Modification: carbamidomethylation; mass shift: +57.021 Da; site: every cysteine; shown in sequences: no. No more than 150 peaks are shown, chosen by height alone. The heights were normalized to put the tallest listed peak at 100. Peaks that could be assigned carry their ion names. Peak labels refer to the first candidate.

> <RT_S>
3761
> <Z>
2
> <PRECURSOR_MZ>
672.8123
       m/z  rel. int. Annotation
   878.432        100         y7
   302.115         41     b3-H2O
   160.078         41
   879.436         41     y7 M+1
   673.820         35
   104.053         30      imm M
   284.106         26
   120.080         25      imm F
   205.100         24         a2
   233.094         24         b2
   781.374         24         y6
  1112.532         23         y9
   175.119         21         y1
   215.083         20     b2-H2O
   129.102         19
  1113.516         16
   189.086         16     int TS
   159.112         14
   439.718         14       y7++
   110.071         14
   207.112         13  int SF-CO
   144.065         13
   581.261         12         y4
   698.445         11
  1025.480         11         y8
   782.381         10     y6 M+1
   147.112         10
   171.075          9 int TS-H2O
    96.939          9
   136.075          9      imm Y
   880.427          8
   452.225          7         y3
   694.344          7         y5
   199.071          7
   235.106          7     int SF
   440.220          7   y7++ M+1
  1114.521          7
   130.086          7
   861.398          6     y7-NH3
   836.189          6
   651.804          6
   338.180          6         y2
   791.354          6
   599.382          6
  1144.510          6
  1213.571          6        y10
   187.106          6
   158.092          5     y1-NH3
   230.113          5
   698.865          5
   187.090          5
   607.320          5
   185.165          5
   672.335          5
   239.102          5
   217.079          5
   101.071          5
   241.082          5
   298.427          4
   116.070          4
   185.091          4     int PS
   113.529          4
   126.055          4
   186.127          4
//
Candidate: MTSFPSLENYR
Conf.: near certain
Modified residues: none
Molecular formula: C59H89N15O19S
Monoisotopic mass: 1343.6180 Da
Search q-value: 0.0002
Protein match: Radical SAM (Modular protein) (NITMOv2_0404, A0A0K2G7C9)
Order not fixed by the main ion series: none

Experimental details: Sample origin: Nitrospira moscoviensis. Sample conditions: run type: fraction series; strain: M-1; genome: NZ_CP011801.1; material: cells; medium: NOB mineral salts medium with nitrite; setting: membrane bioreactor, steady state; extract: soluble protein fraction, high pH reversed-phase fractionated; fraction: high pH fraction 5. Digestion of the proteins employed trypsin. Instrument: Q Exactive.